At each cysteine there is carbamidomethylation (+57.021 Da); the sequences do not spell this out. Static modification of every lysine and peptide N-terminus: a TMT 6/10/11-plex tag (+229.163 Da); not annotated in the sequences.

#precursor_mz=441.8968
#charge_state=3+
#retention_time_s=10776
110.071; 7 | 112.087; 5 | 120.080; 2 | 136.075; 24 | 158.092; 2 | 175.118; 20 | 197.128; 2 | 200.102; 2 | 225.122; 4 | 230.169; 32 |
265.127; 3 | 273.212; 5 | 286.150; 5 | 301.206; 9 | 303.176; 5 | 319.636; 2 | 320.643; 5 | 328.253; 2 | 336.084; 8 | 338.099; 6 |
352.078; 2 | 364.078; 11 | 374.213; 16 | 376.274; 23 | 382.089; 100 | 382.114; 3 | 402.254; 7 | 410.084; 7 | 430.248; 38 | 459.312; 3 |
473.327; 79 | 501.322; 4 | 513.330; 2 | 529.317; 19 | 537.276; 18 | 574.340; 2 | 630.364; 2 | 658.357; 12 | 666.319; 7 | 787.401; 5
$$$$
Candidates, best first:
* AEVEEYAQR (prob. 0.99)
Chemical formula: C54[13C]4H91N14[15N]O20
Theoretical neutral mass: 1322.6669 Da
Bonds covered: 8 of 8
From protein: AAA+ ATPase domain-containing protein (CHLRE_16g685450v5, A0A2K3CUR8)
Position in protein: 868-876
Species: Chlamydomonas reinhardtii
Neutral mass: 1322.669 Da
What each peak is: 112.087 [immonium R-NH3] | 136.075 [immonium Y] | 158.092 [y1-NH3] | 175.118 [y1] | 230.169 [intact tag] | 273.212 [a1] | 286.150 [y2-NH3] | 301.206 [b1] | 303.176 [y2] | 374.213 [y3] | 402.254 [a2] | 430.248 [b2] | 501.322 [a3] | 529.317 [b3] | 537.276 [y4] | 630.364 [a4] | 658.357 [b4] | 666.319 [y5] | 787.401 [b5]

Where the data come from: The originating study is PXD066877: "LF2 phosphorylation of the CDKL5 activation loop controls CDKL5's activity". Sampled organism(s): Chlamydomonas reinhardtii. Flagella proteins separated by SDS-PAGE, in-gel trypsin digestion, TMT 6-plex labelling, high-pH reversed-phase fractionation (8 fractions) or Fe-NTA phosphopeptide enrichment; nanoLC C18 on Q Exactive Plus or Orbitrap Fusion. Sample details: method: TMT 6-plex, Q Exactive Plus. Digestion was done with trypsin. Fragmentation | HCD.